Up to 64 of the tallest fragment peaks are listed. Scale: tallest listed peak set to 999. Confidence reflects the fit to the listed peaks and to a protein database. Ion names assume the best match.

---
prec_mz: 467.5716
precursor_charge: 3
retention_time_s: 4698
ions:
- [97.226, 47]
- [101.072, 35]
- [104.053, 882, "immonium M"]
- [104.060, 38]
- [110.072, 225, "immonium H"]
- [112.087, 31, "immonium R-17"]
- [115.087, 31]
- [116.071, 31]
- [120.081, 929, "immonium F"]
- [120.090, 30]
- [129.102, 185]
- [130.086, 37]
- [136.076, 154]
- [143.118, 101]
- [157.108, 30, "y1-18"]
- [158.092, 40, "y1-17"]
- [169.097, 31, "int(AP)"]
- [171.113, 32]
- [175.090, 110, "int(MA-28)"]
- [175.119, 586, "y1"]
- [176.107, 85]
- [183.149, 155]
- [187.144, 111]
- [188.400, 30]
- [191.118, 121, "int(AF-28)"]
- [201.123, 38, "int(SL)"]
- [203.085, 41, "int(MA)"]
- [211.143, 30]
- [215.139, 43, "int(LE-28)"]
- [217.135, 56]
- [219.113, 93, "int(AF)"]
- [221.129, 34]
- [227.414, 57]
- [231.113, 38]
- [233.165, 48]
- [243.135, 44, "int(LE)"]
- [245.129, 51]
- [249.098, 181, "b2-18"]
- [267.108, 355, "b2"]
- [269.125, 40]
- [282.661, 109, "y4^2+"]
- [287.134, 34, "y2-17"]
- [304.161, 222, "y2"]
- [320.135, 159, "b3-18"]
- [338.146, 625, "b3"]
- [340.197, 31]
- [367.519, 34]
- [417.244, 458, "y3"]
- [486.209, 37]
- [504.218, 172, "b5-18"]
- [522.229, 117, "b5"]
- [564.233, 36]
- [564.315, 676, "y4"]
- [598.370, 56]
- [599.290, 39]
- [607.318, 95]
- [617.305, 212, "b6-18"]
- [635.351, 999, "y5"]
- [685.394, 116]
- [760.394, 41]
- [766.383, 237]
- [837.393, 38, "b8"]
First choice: EHAPSLMAFLER (99%)
Formula: C62H97N17O18S
Precursor mass error: +0.8 ppm
Cleavages seen: 8 of 11
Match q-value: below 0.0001
Protein: Sodium ABC transporter, permease protein (MXAN_6826, Q1CXD0)
Residues: 62-73
Organism: Myxococcus xanthus
Neutral mass: 1399.693 Da
Order not shown by the fragments: E1-H2, P4-S5, L6-M7

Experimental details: The sample material stems from Myxococcus xanthus DK 1622. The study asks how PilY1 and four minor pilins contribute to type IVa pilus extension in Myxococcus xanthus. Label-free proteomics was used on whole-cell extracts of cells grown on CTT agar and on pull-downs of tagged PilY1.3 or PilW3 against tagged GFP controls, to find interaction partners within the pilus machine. Recorded for this sample: strain: DK1622 derivative. Proteins were proteolysed with trypsin. The spectra were recorded on Q Exactive.